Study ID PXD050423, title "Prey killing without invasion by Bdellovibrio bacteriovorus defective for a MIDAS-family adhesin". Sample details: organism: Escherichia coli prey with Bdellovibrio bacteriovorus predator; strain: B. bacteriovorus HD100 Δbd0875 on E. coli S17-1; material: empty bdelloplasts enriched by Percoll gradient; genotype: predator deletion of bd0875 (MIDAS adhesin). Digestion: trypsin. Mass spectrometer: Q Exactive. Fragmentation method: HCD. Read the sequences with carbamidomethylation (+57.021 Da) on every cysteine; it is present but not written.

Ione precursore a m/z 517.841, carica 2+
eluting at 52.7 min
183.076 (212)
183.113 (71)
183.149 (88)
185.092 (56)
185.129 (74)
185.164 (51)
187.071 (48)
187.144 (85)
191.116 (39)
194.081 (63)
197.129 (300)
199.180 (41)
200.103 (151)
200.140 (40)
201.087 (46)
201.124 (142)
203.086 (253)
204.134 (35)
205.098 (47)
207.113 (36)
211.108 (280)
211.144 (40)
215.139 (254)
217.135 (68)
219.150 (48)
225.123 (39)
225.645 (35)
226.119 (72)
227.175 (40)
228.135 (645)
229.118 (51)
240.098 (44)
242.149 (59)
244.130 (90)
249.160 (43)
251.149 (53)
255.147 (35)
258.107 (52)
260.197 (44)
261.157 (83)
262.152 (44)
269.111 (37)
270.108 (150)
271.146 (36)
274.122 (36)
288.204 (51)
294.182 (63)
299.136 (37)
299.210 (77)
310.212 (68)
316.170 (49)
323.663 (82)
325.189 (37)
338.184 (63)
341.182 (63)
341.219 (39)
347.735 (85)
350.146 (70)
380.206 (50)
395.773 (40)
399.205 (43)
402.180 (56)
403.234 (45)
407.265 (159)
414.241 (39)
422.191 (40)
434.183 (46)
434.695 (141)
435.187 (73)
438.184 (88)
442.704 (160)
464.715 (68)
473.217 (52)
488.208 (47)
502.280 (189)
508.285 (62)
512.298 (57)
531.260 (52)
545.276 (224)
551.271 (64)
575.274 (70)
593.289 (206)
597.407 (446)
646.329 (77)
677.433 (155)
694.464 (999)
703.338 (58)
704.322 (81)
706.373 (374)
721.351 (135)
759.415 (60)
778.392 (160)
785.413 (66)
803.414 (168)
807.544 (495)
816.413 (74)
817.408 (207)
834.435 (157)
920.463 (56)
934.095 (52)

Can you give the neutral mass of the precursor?
Using (m/z − 1.00728) × 2, the mass is 1033.667 Da.

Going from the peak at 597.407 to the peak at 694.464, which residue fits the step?
It works out to 97.057, which fits proline (P) (residue mass 97.053).

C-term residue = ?
R = arginine.

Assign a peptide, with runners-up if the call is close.
1) VQLPPVILR [95%]

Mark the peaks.
200.140 [a2] | 211.108 [b2-NH3] | 228.135 [b2] | 288.204 [y2] | 294.182 [int. PPV] | 299.210 [y5^2] | 310.212 [int. PVI] | 341.219 [b3] | 347.735 [y6^2] | 407.265 [int. LPPV] | 597.407 [y5] | 677.433 [y6-NH3] | 694.464 [y6] | 807.544 [y7]

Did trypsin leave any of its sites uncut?
No.

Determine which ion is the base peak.
At m/z 694.464 the ion is y6, which denotes the last 6 residues (PPVILR), charge 1+.

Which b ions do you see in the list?
b2 and b3.